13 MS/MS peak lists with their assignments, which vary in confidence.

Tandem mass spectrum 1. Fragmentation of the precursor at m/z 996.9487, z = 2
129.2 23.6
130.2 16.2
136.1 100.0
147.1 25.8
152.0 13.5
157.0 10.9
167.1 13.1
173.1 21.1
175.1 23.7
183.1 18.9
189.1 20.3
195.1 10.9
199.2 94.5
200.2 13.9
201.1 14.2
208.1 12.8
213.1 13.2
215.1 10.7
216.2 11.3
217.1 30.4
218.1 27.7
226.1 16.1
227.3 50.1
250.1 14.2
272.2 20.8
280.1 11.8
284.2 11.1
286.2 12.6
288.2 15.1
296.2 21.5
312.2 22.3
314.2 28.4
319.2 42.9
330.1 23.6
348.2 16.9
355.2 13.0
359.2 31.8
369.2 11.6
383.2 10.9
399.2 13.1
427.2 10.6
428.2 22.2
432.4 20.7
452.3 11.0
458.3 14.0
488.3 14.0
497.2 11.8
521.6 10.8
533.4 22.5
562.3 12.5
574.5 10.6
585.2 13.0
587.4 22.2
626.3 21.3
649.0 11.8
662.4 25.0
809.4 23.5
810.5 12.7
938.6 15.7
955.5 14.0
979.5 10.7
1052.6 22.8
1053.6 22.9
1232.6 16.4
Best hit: LISESS(+79.97)PM(+15.99)NEFETLTAK
Confidence in the match: favoured, 80%
Lower-ranked matches: LISES(+79.97)SPM(+15.99)NEFETLTAK (outside chance, 15%)
Peak annotations (first sequence): a2 (199.2) | b2 (227.3) | y3 (319.2) | b3 (314.2) | y1 (147.1) | y6 (662.4) | y1-18 (129.2) | y7 (809.4) | y9 (1052.6) | y5 (533.4) | b3-18 (296.2) | y4 (432.4) | y8 (938.6) | y2-17 (201.1) | y7 M+1 (810.5) | a3 (286.2) | y11^2 (649.0)

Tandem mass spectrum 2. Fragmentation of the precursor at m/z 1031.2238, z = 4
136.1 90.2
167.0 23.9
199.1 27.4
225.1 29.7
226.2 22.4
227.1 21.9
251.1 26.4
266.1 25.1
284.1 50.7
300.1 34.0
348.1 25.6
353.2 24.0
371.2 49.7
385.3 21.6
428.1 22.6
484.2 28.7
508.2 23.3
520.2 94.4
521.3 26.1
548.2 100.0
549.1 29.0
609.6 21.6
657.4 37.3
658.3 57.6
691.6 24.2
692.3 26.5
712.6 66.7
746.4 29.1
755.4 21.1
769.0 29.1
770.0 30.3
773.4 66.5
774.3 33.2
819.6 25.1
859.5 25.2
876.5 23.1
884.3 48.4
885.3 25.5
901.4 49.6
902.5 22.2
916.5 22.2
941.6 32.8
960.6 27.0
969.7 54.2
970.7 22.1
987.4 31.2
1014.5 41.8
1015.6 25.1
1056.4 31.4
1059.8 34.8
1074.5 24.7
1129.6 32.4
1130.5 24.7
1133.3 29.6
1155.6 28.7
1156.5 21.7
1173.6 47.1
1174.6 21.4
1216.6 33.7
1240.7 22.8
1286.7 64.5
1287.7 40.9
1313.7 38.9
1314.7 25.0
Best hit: (-17.03)-QSPDHPTLGASVLHITENGPTEVDYS(+79.97)PSDIQDSSLSHK
Confidence in the match: favoured, 80%
Lower-ranked matches: (-17.03)-QSPDHPTLGASVLHIT(+79.97)ENGPTEVDYSPSDIQDSSLSHK (outside chance, 10%); (-17.03)-QSPDHPTLGASVLHITENGPT(+79.97)EVDYSPSDIQDSSLSHK (outside chance, 5%)
Peak annotations (first sequence): b5 (548.2) | imm. Y (136.1) | b14^2 or b21^3 (712.6) | y7 (773.4) | b13 (1286.7) | y6 (658.3) | b19^2 or b27^3 (969.7) | y2 (284.1) | y3 (371.2) | y8 (901.4) | b12 (1173.6) | y9 (1014.5) | b13 M+1 (1287.7) | y12 (1313.7) | y12^2 (657.4) | y11 (1216.6) | y7 M+1 (774.3) | y10 (1129.6) | b11-18 (1056.4) | b10 (987.4) | b22^2 (1133.3) | b15^2 (769.0) | b7 (746.4) | b5 M+1 (549.1) | y4 (484.2) | b12-18 or b32^3 (1155.6) | b2 (199.1) | b19-18^2 (960.6) | b8 (859.5) | b16^2 (819.6) | y9 M+1 (1015.6) | y2-18 (266.1) | y12 M+1 (1314.7) | y10 M+1 (1130.5) | b11 (1074.5) | y3-18 (353.2) | y8 M+1 (902.5) | b9 (916.5) | b12 M+1 (1174.6)

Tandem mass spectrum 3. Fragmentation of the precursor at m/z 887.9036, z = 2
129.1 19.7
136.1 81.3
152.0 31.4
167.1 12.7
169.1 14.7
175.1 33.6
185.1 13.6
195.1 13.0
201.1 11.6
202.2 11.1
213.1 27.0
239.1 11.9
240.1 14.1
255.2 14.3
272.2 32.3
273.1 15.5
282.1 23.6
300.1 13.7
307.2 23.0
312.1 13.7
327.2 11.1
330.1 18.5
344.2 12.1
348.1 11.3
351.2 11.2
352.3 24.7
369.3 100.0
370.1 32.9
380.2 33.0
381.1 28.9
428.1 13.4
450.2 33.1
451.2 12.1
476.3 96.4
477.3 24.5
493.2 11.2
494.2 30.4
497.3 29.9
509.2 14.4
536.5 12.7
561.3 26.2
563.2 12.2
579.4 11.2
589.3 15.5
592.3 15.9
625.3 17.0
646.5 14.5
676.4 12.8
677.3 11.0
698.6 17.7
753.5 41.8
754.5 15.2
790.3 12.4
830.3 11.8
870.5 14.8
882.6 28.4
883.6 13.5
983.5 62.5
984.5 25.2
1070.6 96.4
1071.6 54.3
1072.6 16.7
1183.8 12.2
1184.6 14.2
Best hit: (-17.03)-QTS(+79.97)PDISTEGAQKPPR
Confidence in the match: probable, 95%
Monoisotopic mass: 1773.7935 Da
Peak annotations: y3 (369.3) | y10 (1070.6) | y9 (983.5) | y10 M+1 (1071.6) | y7 (753.5) | y1 (175.1) | b3 (380.2) | y3 M+1 (370.1) | y2 (272.2) | b5-98 (494.2) | y4 (497.3) | y8 (882.6) | b2 (213.1) | y9 M+1 (984.5) | b3-98 (282.1) | y13^2 (698.6) | y5 (625.3) | b5 (592.3) | y7 M+1 (754.5) | y2-17 (255.2) | a2 (185.1) | y8 M+1 (883.6) | b2-18 (195.1) | y11 (1183.8) | y3-18 (351.2)

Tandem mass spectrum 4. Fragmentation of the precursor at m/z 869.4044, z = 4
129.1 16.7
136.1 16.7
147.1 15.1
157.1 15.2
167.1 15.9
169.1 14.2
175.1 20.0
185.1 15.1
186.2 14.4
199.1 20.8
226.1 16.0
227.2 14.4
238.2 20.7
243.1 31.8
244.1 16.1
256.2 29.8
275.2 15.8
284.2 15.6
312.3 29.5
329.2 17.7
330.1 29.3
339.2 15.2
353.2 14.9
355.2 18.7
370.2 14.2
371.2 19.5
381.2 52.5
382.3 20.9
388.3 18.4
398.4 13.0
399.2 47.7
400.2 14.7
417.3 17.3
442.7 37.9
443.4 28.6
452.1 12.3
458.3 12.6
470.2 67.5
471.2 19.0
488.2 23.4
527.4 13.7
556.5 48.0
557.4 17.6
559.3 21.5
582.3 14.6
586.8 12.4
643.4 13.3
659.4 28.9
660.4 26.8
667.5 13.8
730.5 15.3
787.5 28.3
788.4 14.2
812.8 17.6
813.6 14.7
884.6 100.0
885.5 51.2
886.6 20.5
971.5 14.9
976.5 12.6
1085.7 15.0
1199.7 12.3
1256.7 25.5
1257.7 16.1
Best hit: (+42.01)-AESSAATQSPSVSSSSSGAEPSALGGGGGSPGACPALGAK
Confidence in the match: secure, 99%
Monoisotopic mass: 3473.5852 Da
Peak annotations: y10 (884.6) | b5-18 (470.2) | y10 M+1 (885.5) | y6 (556.5) | b4-18 (399.2) | y10^2 (442.7) | b2 (243.1) | b3 (330.1) | y7 (659.4) | y9 (787.5) | y16 (1256.7) | b5 (488.2) | b6 (559.3) | b5-18 M+1 (471.2) | y4 (388.3) | y6 M+1 (557.4) | b4 (417.3) | y16 M+1 (1257.7) | y3 (275.2) | y8 (730.5) | y1 (147.1) | y13 (1085.7) | y11 (971.5) | b4-18 M+1 (400.2) | y15 (1199.7)

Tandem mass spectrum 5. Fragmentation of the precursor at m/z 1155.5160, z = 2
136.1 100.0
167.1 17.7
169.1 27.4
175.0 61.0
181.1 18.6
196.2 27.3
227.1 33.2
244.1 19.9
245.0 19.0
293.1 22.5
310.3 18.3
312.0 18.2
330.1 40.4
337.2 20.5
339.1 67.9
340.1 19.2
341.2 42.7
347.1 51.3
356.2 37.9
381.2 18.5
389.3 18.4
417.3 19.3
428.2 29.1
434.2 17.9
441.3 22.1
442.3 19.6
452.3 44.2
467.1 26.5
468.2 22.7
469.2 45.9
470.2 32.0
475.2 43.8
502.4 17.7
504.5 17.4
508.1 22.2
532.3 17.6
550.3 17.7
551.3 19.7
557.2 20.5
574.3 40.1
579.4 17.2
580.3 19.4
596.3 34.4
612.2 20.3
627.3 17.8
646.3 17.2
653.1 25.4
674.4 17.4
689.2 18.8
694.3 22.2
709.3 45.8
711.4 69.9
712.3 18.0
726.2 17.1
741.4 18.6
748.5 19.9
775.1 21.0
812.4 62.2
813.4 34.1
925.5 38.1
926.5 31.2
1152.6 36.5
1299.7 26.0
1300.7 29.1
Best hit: (+42.01)-AGS(+79.97)PDQEGFFNLLTHVQGDR
Confidence in the match: secure, 99%
Monoisotopic mass: 2309.0114 Da
Peak annotations: y6 (711.4) | y7 (812.4) | y1 (175.0) | y3 (347.1) | b7-98 (709.3) | b5-98 (452.3) | y4 (475.2) | y5 (574.3) | y8 (925.5) | y10 (1152.6) | y7 M+1 (813.4) | y11 (1299.7) | y6-17 (694.3) | b4-98 (337.2) | b6-98 (580.3) | y6 M+1 (712.3) | b5 (550.3) | b5-18 (532.3)

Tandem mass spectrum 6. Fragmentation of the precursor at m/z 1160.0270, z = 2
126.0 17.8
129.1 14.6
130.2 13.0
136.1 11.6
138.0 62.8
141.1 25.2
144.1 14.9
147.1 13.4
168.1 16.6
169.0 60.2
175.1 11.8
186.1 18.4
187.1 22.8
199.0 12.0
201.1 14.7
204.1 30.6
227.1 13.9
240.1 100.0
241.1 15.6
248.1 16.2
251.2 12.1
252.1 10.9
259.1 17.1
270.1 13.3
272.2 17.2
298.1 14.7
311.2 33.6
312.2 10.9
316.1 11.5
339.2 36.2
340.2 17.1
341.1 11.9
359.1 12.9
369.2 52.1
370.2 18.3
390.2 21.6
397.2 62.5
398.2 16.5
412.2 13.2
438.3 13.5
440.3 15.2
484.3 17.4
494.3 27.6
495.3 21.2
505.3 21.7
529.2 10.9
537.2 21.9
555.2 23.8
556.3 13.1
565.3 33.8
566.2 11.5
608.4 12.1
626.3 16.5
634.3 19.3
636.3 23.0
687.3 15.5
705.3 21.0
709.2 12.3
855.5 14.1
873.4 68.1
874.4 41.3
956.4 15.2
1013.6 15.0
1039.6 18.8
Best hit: (-17.03)-QADVPAAVTDAAATT(+79.97)PAAEDAATK
Confidence in the match: probable, 90%
Lower-ranked matches: (-17.03)-QADVPAAVTDAAAT(+79.97)TPAAEDAATK (outside chance, 5%)
Monoisotopic mass: 2318.0315 Da
Peak annotations (first sequence): y9 (873.4) | b4 (397.2) | a4 (369.2) | y9 M+1 (874.4) | b6 (565.3) | b5 (494.3) | b7 (636.3) | a6 (537.2) | y5 (505.3) | y4 (390.2) | y7 (705.3) | y6 (634.3) | b4 M+1 (398.2) | y2 (248.1) | y10-98 (956.4) | b3 (298.1) | y1-18 (129.1) | y1 (147.1) | a3 (270.1) | b6 M+1 (566.2)

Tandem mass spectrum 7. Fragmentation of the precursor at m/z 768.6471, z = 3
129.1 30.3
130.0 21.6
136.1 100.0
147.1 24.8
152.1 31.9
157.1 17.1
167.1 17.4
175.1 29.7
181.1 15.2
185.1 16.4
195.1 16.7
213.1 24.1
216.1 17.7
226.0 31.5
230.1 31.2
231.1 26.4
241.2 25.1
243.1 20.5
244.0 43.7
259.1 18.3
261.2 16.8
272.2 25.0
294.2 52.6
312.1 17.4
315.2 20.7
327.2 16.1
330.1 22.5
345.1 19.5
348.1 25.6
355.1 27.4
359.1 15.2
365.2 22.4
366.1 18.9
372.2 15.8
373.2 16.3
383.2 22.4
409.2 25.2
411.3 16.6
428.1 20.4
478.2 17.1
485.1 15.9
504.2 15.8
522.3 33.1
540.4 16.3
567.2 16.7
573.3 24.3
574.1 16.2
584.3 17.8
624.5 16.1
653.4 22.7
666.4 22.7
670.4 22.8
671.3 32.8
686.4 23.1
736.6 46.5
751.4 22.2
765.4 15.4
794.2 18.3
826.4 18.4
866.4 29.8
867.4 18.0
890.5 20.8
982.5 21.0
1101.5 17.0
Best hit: EENQTGPTTT(+79.97)PSDTQDLDM(+15.99)K
Confidence in the match: uncertain, 40%
Lower-ranked matches: EENQTGPTTTPS(+79.97)DTQDLDM(+15.99)K (outside chance, 35%); EENQTGPTT(+79.97)TPSDTQDLDM(+15.99)K (outside chance, 5%)
Peak annotations (first sequence): y2 (294.2) | y4 (522.3) | y1-18 (129.1) | y7 (866.4) | b3-18 (355.1) | y3 (409.2) | y1 (147.1) | b12-18^2 (653.4) | y6^2 (383.2) | a3 (345.1) | b2 (259.1) | y7 M+1 (867.4) | b5-18 (584.3) | b3 (373.2) | y6 (765.4)

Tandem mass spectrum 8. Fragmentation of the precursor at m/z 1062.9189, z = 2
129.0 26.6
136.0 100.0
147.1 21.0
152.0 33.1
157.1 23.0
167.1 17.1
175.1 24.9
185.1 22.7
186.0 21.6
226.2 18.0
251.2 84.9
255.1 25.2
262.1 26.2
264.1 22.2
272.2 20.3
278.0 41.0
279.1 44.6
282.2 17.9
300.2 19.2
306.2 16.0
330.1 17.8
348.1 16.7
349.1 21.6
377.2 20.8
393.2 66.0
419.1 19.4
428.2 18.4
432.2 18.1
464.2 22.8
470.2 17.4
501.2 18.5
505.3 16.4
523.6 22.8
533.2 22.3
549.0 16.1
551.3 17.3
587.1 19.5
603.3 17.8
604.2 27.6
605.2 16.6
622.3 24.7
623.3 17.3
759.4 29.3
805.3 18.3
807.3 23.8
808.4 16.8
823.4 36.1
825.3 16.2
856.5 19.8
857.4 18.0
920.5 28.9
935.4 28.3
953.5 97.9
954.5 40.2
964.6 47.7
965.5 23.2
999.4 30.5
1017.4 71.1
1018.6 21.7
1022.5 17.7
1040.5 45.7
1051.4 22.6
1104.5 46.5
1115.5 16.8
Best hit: DYNASASTISPPSS(+79.97)M(+15.99)EEDK
Confidence in the match: favoured, 70%
Lower-ranked matches: DYNASASTISPPS(+79.97)SM(+15.99)EEDK (outside chance, 25%)
Peak annotations (first sequence): imm. Y (136.0) | a2 (251.2) | y9-98 (1017.4) | b3 (393.2) | y10-98 (1104.5) | b2 (279.1) | y7-98 (823.4) | y8-98 (920.5) | b6-18 (604.2) | y1-18 (129.0) | y2 (262.1) | b6 (622.3) | b4 (464.2) | b5-18 (533.2) | y1 (147.1) | b5 (551.3) | y9 (1115.5)

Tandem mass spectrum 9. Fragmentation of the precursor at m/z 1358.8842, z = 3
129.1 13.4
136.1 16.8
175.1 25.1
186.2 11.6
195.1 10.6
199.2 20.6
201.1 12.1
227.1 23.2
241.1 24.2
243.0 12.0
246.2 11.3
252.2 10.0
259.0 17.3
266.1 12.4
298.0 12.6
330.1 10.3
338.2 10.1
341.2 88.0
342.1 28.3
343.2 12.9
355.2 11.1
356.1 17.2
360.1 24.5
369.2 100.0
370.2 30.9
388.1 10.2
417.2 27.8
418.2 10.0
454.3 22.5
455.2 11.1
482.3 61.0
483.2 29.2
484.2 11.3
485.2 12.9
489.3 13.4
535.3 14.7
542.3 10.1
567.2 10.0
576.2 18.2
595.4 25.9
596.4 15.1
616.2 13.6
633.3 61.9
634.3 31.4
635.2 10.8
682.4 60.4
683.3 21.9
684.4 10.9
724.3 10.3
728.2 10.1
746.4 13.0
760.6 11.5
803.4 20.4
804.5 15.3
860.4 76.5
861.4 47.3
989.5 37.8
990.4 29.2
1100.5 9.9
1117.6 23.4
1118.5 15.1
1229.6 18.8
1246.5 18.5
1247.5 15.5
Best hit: no peptide assigned

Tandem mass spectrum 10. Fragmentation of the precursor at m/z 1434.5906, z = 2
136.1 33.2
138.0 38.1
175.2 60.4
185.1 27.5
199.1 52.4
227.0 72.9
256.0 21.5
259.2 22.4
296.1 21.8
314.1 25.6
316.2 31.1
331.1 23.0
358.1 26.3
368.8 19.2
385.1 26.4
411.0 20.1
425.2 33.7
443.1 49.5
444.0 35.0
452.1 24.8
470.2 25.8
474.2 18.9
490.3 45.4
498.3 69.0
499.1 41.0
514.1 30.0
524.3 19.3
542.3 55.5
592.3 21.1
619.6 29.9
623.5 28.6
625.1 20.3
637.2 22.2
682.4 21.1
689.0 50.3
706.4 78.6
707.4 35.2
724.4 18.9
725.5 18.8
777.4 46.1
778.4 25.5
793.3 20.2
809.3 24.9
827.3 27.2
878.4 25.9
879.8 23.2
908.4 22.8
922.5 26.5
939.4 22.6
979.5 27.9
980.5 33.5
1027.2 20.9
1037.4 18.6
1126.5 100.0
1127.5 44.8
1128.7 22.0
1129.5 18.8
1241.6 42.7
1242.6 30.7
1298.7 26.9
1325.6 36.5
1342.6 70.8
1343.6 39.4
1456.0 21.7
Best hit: (+42.01)-AADS(+79.97)EPESEVFEITDFTTASEWER
Confidence in the match: probable, 90%
Lower-ranked matches: (+42.01)-AADSEPES(+79.97)EVFEITDFTTASEWER (outside chance, 10%)
Monoisotopic mass: 2867.1699 Da
Peak annotations (first sequence): y9 (1126.5) | y5 (706.4) | y11 (1342.6) | b5-98 (498.3) | y1 (175.2) | y6 (777.4) | y3 (490.3) | y9 M+1 (1127.5) | y10 (1241.6) | y11 M+1 (1343.6) | y11-17 (1325.6) | y5 M+1 (707.4) | y16^2 (980.5) | y10 M+1 (1242.6) | y8 (979.5) | b2 (185.1) | y7 (878.4) | y6 M+1 (778.4) | b7-98 (724.4)

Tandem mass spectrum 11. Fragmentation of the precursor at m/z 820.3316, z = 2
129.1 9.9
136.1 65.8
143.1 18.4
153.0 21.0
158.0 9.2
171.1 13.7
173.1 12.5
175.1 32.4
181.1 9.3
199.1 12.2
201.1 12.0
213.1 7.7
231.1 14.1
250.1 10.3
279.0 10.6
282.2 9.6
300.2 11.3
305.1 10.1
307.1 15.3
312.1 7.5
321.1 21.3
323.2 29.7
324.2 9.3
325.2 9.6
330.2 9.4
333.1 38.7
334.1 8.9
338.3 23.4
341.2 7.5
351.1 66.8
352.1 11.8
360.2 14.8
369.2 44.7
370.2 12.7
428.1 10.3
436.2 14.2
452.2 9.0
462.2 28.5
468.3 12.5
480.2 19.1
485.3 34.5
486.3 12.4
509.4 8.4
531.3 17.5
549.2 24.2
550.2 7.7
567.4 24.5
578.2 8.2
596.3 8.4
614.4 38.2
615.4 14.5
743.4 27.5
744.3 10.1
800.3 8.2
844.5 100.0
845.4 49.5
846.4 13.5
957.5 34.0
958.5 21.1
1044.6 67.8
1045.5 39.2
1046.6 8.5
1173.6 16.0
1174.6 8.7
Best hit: (-17.03)-QSS(+79.97)TESITEEFYR
Confidence in the match: uncertain, 50%
Lower-ranked matches: (-17.03)-QSST(+79.97)ESITEEFYR (outside chance, 30%); (-17.03)-QS(+79.97)STESITEEFYR (outside chance, 20%)
Peak annotations (first sequence): y6 (844.5) | y8 (1044.6) | imm. Y (136.1) | y6 M+1 (845.4) | b4-98 (369.2) | y8 M+1 (1045.5) | y4 (614.4) | y3 (485.3) | y7 (957.5) | y1 (175.1) | y5 (743.4) | y2 (338.3) | y7 M+1 (958.5) | y9 (1173.6) | y4 M+1 (615.4) | a2 (171.1) | b4-98 M+1 (370.2) | y3-17 (468.3) | y3 M+1 (486.3) | b2 (199.1) | y5 M+1 (744.3) | b2-18 (181.1) | y9 M+1 (1174.6) | b5 (596.3) | b5-18 (578.2)

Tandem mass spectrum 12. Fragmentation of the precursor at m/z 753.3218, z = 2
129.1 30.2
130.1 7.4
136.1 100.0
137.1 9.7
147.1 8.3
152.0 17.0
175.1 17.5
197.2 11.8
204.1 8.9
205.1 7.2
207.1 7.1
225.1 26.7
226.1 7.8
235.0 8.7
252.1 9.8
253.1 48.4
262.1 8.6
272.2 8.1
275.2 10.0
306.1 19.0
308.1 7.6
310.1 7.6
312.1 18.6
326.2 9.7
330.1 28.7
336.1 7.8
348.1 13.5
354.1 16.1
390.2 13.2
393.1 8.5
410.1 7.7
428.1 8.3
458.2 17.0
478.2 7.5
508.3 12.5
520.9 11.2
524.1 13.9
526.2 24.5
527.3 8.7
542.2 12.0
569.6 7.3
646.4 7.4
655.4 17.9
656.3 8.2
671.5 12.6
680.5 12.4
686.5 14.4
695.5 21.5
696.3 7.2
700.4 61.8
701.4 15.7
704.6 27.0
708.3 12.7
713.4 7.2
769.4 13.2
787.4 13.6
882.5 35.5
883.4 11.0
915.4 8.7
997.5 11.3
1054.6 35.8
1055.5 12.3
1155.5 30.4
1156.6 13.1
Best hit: unidentified

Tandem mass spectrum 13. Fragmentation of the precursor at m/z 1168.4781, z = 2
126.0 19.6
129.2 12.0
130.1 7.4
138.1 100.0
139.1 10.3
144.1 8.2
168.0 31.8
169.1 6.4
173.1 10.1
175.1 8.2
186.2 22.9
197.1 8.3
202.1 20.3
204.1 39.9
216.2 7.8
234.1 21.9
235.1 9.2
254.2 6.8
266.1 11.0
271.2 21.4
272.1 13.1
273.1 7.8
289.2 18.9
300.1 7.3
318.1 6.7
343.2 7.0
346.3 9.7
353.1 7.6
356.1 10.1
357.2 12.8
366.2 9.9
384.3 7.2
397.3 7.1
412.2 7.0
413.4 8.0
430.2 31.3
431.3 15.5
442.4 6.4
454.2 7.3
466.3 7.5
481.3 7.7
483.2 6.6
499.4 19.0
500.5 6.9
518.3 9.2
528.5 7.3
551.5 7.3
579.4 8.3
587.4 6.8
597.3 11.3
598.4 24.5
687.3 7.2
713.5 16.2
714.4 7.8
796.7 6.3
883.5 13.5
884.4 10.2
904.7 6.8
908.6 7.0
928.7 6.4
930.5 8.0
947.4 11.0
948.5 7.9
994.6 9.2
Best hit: SNSLDDSTEDVQSM(+15.99)DVS(+79.97)PVSK
Confidence in the match: probable, 90%
Monoisotopic mass: 2334.9410 Da
Peak annotations: y4 (430.2) | y6-98 (598.4) | y2 (234.1) | b3-18 (271.2) | b2 (202.1) | b3 (289.2) | y7-98 (713.5) | y1-18 (129.2) | y5 (597.3) | y9-98 (947.4) | y4-17 (413.4) | y9-98 M+1 (948.5) | y7-98 M+1 (714.4) | y2-18 (216.2) | b4-18 (384.3) | y4-18 (412.2) | y10^2 (587.4)

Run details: Origin (species): Mus musculus. Instrument of acquisition: Orbitrap Fusion Lumos. The fragment scans are low resolution (about ±0.5 m/z).